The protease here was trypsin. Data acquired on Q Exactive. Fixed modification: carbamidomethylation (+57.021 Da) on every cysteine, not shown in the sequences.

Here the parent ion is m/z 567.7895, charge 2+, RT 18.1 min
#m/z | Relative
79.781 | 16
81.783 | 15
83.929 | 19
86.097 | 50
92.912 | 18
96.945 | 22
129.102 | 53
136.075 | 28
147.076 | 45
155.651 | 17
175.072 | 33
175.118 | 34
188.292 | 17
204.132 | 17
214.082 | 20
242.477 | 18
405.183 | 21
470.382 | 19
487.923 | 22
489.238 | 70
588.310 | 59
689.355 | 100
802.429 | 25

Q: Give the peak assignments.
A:
y1	175.12
y4	489.24
y5	588.31
y6	689.36
y7	802.43
b2	175.07
b3-H2O	214.08
a2	147.08
L/I immonium	86.10

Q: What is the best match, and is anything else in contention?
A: SSGTLTVGQER
Confidence: 99%